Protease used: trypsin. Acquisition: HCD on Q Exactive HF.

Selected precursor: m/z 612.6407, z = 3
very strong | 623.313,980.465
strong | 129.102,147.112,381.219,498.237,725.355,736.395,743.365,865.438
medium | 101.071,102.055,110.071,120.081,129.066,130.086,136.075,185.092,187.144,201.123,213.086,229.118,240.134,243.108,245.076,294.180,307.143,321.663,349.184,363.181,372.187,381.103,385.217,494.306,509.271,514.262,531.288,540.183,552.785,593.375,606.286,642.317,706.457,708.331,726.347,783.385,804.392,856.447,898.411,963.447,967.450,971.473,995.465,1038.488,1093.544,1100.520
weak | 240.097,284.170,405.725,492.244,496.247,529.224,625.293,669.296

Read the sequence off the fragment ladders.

At charge 3+, a precursor m/z of 612.6407 gives a neutral mass of 1834.900 Da.

Reading from the C-terminal end, the y series starts at water plus a proton (19.018):
y1 147.112: +128.094 = K
y2 294.180: +147.068 = F
y4 509.271: +215.091 = a gap (could be N + T, or Q + S, in either order)
y5 623.313: +114.042 = N
y6 736.395: +113.082 = L/I
y7 865.438: +129.043 = E
y8 980.465: +115.027 = D
y9 1093.544: +113.079 = L/I
Step from the last y ion to MH+: 742.36 = a gap, left open

b ladder from the N-terminus, baseline proton = 1.007:
b? 385.217: +384.210 = a gap, left open
b? 514.262: +129.045 = E
b? 642.317: +128.055 = Q
b? 743.365: +101.048 = T
b? 856.447: +113.082 = L/I
b? 971.473: +115.026 = D
b? 1100.520: +129.047 = E

Sequence with mass gaps: [gap 384.210]EQTLDELN[gap 215.091]FK. I and L are not distinguished.

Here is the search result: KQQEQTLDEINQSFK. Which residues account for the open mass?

384.210: KQQ, 384.212 by calculation
215.091: QS, 215.091 by calculation
Calculated mass 1834.906 Da; observed 1834.900 Da.

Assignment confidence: 99%
Matched peaks:
m/z 101.071: Imm-Q
m/z 102.055: Imm-E
m/z 120.081: b2-18(2+)
m/z 129.102: y1-18
m/z 130.086: y1-17
m/z 147.112: y1
m/z 201.123: internal LD-28
m/z 229.118: internal LD
m/z 240.134: b2-17
m/z 243.108: internal NQ
m/z 245.076: internal DE
m/z 294.180: y2
m/z 321.663: b5(2+)
m/z 363.181: b6-18(2+)
m/z 372.187: b6(2+)
m/z 385.217: b3
m/z 492.244: y4-17
m/z 496.247: b4-18
m/z 509.271: y4
m/z 514.262: b4
m/z 606.286: y5-17
m/z 623.313: y5
m/z 625.293: b5-17
m/z 642.317: b5
m/z 725.355: b6-18
m/z 726.347: y12(2+)
m/z 736.395: y6
m/z 743.365: b6
m/z 856.447: b7
m/z 865.438: y7
m/z 963.447: y8-17
m/z 971.473: b8
m/z 980.465: y8
m/z 1093.544: y9
m/z 1100.520: b9